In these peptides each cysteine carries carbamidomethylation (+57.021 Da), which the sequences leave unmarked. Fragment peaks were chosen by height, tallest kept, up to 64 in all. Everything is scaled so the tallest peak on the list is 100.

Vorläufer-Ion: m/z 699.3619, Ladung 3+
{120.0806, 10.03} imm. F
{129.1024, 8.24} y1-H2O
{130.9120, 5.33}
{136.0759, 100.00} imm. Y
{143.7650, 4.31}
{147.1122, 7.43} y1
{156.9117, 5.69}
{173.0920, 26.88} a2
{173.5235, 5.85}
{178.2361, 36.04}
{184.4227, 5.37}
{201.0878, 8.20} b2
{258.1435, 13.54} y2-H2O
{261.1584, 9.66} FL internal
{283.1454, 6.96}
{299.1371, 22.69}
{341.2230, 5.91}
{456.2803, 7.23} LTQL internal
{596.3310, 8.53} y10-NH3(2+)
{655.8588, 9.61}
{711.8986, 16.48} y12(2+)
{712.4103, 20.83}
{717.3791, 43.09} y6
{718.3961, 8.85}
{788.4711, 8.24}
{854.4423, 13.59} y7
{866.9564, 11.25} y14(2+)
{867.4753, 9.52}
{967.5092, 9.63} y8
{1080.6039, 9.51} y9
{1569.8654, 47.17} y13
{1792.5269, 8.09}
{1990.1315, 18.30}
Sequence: EAYYFLTQLLHPTKDEK (99%)
Chemical formula: C98H146N22O29; Calculated mass: 2095.0626 Da; Intensity explained: 66%; Bonds covered: 9 of 16; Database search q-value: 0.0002; From protein: UDP-glucose:glycoprotein glucosyltransferase (LOC113492729, A0A7E5VCZ8); Residues: 569-585; Species: Trichoplusia ni; Neutral mass: 2095.064 Da

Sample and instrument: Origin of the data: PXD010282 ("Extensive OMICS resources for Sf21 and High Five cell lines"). Species listed for the study: Spodoptera frugiperda and Trichoplusia ni. Recorded for this sample: strain: High Five; material: cells; extract: tryptic peptides, high pH reversed-phase prefractionated; method: MaxQuant Andromeda peak list, HCD FTMS. Proteolysis: trypsin. Multiply charged fragments may be listed at their singly charged m/z, since the data were charge-deconvoluted.